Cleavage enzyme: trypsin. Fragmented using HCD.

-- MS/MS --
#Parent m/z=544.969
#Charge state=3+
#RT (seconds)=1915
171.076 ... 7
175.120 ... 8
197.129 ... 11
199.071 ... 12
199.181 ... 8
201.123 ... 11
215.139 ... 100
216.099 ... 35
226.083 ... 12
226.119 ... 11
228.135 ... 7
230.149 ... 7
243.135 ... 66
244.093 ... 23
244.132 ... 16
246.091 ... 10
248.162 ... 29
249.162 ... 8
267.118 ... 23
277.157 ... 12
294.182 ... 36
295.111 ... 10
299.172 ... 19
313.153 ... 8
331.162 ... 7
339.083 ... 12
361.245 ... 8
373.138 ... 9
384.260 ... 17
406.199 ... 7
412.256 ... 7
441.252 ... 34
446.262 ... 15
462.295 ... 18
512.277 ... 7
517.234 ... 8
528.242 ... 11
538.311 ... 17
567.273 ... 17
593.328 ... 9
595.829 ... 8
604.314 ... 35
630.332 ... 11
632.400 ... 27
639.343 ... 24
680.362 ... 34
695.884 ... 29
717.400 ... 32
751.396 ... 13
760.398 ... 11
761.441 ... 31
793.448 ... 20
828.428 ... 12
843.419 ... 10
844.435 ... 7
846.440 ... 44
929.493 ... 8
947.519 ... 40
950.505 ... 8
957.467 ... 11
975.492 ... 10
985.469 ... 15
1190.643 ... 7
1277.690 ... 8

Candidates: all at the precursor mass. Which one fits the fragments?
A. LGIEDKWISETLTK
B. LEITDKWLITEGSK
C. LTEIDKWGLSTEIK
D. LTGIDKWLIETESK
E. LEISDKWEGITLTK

The answer is E, LEISDKWEGITLTK. Matched b and y ions by option: 4 for A, 5 for B, 2 for C, 2 for D and 14 for E.

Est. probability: 99%
Ions assigned:
int(IS)	201.12
a_2	215.14
y_2-H2O	230.15
b_2	243.14
int(DK)	244.13
y_2	248.16
int(SDK-H2O)	313.15
int(SDK)	331.16
y_3	361.25
y_4	462.30
y_9++	538.31
y_10++	595.83
y_11-H2O++	630.33
y_6	632.40
y_11++	639.34
y_12++	695.88
y_13-H2O++	751.40
y_13++	760.40
y_7	761.44
y_8	947.52
y_10	1190.64
y_11	1277.69
Likely interfering peptide: NEELYFFK, 2+, precursor 545.27. Ions: b_2 244.09, y_2 294.18, b_3 373.14, y_3 441.25, y_4 604.31, y_5 717.40, y_6 846.44